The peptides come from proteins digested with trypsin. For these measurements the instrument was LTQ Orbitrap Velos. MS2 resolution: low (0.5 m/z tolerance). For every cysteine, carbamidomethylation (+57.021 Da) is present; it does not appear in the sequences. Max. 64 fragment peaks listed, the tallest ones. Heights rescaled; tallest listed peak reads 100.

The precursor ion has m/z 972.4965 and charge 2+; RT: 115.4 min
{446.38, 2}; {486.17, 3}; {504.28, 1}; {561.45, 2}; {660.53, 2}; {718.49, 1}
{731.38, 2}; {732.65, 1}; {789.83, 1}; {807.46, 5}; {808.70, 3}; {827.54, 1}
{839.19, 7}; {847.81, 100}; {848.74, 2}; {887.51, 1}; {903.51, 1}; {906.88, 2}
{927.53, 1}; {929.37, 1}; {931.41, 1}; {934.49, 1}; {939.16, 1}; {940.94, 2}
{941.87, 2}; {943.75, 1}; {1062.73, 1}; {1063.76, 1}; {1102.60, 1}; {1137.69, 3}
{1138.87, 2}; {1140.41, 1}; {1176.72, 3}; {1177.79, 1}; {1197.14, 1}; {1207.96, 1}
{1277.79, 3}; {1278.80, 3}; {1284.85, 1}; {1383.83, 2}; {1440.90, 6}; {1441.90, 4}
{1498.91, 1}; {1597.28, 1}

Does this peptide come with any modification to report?
No reportable modification.

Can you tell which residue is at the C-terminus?
K, that is, lysine.

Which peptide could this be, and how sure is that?
SYPGVYTNVGVFVDWIK
Assignment confidence: 99%

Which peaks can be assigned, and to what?
847.81 is y15++, 1440.90 is y12, 807.46 is y6, 1441.90 is y12 13C, 1277.79 is y11, 1176.72 is y10, 1278.80 is y11 13C, 1137.69 is b11, 446.38 is y3, 561.45 is y4, 1138.87 is b11 13C, 660.53 is y5, 1383.83 is b13, 1177.79 is y10 13C

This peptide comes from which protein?
Ovochymase 1 (OVCH2, A0A8V0ZIX6), residues 834 to 850.

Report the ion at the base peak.
For m/z 847.81, the assignment is y15++: the last 15 residues (PGVYTNVGVFVDWIK), charge 2+.

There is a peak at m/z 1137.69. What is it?
mz=1137.69; ion=b11; description=the first 11 residues (SYPGVYTNVGV), charge 1+